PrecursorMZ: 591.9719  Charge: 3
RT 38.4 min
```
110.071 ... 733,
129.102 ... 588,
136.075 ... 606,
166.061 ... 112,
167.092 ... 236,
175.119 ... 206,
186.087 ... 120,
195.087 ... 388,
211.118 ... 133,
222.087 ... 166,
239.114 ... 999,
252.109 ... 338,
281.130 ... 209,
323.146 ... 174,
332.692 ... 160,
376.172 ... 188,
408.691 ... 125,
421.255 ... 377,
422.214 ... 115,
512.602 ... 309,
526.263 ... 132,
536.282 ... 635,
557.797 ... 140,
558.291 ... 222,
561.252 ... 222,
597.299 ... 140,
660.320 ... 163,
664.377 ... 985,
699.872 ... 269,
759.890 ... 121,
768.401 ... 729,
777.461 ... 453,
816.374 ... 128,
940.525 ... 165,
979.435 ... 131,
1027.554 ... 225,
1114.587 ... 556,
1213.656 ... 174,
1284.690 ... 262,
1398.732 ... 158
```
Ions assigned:
mz,ion
175.119,y1
421.255,y3
536.282,y4
664.377,y5
332.692,y5++
777.461,y6
940.525,y7
1027.554,y8
1114.587,y9
557.797,y9++
1213.656,y10
1284.690,y11
1398.732,y12
699.872,y12++
768.401,y13++
512.602,y13+++
558.291,y14+++
239.114,b2
376.172,b3
561.252,b5
281.130,b5++
660.320,b6
759.890,y13-NH3++
816.374,b8-H2O
408.691,b8-H2O++
979.435,b9-H2O
211.118,a2
186.087,internal NA
252.109,internal HN
323.146,internal HNA
422.214,internal HNAV
110.071,imm(H)
136.075,imm(Y)
Proposed peptide: THHNAVSSYIKDVFR [firm]
Molecular formula: C79H120N24O23; Monoisotopic mass: 1772.8958 Da; Observed mass: 1772.894 Da

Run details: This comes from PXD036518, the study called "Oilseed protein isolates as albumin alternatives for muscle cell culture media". Conditions of this sample: organism: Glycine max; material: soybean protein isolate; extract: alkaline extraction, acid precipitation, soluble at pH 7.2, ultrafiltration 3 kDa. Protein cleavage by trypsin. Spectra were acquired by HCD fragmentation; the instrument was Orbitrap Exploris 480.